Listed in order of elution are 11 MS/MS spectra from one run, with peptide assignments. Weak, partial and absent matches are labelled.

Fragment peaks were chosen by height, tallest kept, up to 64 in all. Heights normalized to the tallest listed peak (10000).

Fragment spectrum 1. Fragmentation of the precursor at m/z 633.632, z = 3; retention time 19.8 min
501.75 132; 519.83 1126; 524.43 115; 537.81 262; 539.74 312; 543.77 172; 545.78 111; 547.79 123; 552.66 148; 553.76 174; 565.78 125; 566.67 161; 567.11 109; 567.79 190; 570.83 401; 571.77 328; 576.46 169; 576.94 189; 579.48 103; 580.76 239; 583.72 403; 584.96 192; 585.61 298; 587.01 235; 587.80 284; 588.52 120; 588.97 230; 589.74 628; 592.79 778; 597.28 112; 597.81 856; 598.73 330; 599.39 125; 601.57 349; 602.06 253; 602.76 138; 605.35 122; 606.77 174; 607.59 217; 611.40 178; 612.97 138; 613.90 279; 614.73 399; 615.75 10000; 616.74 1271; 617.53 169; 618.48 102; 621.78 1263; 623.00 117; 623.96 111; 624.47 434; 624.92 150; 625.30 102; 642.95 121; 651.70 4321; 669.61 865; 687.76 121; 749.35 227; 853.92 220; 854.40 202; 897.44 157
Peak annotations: no ion series assigned
Shortlist: no reliable match

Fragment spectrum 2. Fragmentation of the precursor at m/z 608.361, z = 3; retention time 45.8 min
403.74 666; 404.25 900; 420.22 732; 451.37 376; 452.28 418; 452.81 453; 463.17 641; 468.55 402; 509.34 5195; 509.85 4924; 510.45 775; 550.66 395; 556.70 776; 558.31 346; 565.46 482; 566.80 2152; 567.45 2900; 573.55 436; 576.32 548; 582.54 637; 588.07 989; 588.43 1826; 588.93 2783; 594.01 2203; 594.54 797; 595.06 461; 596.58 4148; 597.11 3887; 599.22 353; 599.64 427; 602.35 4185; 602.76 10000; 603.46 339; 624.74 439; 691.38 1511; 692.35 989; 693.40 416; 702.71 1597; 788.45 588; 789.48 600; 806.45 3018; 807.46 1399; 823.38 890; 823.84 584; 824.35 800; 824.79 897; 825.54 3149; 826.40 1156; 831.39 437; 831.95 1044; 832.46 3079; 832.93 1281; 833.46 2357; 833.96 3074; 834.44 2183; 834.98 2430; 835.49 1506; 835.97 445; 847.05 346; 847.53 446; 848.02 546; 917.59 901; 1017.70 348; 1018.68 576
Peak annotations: b1 (420.22) | y5^2 (452.81) | y6^2 (509.34) | y7^2 (566.80) | b2 (576.32) | precursor-18^3 (602.76) | b3 (691.38) | y9^2 (702.71) | b4-18 (788.45) | b4 (806.45) | b4 13C (807.46) | b9^2 (824.79) | y6 (1017.70)
Shortlist: {"[+304.2071]-DRDDLTPVK[+304.2071]R": "uncertain, 50%"}

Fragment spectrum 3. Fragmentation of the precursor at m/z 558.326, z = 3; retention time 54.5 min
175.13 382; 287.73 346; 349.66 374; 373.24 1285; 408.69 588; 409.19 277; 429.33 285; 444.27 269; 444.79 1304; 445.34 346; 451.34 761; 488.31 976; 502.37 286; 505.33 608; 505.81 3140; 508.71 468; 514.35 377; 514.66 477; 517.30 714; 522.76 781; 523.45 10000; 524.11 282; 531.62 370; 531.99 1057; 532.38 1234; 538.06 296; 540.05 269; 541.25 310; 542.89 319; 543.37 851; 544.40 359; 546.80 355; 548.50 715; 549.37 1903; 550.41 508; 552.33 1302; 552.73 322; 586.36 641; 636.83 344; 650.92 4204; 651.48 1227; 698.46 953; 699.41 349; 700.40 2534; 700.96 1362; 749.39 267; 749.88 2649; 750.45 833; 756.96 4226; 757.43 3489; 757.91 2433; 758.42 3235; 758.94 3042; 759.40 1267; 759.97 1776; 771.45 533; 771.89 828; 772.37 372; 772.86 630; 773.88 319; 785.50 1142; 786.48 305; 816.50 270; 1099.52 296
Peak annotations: y1 (175.13) | b2^2 (287.73) | y6^2 (349.66) | y3 (373.24) | b5^2 (444.79) | b6^2 (488.31) | y4 (502.37) | precursor-18^3 (552.33) | b8^2 (586.36) | b9^2 (650.92) | y6 (698.46) | y6 13C (699.41) | b10^2 (700.40) | b11^2 (749.88) | y7 (785.50) | y7 13C (786.48) | y10 (1099.52)
Shortlist: {"[+304.2071]-LRQGESPVEVVR": "probable, 85%"}
Cleavages seen: 7 of 11 | Protein match: histidine kinase (KY5_1430c, A0A291Q4I7) | Position in protein: 110-121

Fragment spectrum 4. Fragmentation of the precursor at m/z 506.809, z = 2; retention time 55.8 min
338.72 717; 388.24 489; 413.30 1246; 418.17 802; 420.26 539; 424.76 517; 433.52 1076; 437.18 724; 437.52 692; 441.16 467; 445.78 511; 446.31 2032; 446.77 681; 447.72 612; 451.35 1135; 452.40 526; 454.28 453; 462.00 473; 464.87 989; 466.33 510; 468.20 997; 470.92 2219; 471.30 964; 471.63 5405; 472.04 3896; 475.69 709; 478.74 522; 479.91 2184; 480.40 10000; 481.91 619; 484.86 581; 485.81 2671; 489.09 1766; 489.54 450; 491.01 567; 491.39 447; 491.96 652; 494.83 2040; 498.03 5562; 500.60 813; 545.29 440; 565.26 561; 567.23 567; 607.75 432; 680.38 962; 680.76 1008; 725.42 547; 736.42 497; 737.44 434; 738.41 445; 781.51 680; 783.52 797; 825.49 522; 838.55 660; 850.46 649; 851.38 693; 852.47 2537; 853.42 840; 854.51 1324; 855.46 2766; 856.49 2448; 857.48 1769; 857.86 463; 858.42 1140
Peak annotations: no ion series assigned
Shortlist: unidentified

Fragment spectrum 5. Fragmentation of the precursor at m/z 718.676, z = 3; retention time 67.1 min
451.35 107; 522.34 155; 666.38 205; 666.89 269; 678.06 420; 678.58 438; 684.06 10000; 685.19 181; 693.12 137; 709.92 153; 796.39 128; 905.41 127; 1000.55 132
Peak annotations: no ion series assigned
Shortlist: no confident match

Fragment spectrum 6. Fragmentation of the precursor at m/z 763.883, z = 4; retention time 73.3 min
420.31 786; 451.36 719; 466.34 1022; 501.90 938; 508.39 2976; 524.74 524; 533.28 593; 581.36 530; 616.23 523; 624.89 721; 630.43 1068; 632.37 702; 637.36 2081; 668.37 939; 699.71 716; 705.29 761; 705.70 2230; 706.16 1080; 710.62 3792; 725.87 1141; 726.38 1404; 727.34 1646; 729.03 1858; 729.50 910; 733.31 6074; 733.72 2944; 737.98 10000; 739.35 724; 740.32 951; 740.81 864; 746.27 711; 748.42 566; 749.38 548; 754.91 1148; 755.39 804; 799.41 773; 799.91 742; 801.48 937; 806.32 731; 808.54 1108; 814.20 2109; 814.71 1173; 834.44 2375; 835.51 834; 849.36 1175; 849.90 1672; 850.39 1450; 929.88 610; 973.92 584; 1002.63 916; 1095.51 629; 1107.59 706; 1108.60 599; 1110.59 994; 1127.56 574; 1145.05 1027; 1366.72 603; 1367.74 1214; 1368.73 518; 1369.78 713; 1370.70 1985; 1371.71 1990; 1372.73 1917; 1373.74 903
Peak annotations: no ion series assigned
Shortlist: unassigned

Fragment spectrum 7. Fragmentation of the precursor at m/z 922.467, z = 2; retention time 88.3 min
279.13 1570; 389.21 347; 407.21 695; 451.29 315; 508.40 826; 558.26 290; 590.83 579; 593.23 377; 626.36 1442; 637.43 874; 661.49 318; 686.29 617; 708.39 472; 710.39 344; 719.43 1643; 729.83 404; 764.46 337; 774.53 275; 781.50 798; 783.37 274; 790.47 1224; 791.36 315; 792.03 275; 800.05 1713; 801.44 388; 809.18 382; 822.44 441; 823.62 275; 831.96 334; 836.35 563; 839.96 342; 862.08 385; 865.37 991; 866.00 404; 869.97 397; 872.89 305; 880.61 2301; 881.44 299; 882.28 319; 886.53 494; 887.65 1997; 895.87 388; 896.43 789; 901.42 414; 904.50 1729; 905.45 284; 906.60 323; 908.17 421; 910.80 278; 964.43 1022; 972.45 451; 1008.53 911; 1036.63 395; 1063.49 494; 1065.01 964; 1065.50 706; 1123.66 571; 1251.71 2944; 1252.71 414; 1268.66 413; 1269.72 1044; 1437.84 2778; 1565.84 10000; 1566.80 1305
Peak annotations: no ion series assigned
Shortlist: none found

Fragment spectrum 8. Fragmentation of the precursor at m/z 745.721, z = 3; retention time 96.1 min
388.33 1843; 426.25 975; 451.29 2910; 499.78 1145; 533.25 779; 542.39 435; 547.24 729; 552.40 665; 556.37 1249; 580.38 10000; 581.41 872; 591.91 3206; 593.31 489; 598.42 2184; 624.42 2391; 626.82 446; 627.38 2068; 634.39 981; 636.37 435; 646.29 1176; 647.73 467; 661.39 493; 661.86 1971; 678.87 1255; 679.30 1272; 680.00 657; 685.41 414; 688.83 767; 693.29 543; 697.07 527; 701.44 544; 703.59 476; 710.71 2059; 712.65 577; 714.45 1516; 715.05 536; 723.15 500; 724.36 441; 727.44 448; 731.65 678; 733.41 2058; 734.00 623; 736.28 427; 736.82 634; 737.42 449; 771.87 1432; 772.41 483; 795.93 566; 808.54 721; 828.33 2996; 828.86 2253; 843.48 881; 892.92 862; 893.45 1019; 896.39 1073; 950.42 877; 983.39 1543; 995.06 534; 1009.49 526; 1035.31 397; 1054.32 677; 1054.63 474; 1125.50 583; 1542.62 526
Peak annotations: no ion series assigned
Shortlist: no confident match

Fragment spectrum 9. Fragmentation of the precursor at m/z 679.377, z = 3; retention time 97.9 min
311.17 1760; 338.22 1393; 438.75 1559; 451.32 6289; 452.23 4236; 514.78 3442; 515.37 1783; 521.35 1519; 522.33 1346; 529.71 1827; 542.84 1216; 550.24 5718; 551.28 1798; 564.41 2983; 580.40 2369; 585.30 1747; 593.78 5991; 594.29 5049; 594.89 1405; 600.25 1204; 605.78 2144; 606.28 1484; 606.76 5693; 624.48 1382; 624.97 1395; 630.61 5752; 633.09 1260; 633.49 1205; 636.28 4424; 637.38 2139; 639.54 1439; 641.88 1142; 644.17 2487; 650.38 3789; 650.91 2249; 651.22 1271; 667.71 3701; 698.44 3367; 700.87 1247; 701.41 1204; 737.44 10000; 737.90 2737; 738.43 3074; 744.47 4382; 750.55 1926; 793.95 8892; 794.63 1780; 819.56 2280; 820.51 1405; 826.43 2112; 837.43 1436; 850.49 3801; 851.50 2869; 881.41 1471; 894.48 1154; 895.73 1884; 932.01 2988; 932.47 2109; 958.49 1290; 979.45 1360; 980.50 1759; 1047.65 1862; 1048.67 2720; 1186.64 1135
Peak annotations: no ion series assigned
Shortlist: not identified

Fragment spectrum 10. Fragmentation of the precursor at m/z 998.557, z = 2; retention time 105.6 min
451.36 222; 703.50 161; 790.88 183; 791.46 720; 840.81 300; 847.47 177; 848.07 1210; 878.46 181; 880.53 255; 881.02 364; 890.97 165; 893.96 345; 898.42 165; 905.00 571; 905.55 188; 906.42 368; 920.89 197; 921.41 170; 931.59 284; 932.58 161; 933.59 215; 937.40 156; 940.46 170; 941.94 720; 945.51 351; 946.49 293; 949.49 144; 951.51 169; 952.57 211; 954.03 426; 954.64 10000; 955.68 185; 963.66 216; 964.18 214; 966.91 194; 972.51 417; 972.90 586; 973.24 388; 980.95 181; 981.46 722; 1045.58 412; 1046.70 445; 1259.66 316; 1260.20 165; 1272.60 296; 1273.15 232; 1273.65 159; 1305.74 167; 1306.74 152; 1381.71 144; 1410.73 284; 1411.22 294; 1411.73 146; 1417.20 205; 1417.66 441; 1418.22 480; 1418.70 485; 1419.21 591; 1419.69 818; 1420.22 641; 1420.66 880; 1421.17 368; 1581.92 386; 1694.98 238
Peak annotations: no ion series assigned
Shortlist: no reliable match

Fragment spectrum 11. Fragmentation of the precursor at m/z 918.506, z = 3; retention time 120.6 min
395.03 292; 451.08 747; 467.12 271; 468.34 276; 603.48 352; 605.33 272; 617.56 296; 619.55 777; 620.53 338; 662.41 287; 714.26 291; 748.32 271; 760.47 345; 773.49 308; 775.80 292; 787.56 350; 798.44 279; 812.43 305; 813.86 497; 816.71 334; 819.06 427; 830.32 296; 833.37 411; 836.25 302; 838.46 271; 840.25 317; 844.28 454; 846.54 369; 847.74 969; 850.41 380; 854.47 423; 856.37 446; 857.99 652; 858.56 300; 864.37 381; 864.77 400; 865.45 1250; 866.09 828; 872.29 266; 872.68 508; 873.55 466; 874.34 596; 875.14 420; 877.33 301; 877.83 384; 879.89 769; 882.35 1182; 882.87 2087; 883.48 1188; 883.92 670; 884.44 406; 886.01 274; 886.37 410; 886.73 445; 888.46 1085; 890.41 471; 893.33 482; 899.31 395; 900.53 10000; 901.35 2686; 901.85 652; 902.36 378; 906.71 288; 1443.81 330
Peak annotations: no ion series assigned
Shortlist: none found

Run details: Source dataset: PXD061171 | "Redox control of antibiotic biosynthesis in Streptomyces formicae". Organism(s): Streptomyces formicae. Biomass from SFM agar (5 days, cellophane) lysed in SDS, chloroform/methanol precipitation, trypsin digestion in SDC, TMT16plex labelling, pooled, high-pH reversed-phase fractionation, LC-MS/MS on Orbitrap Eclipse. Sample details: material: whole-cell biomass; medium: SFM agar; time: 5 days growth. Enzymatic digestion was performed using trypsin. Which instrument and fragmentation? Orbitrap Eclipse and CID. Expect fragment mass errors of up to 0.5 m/z.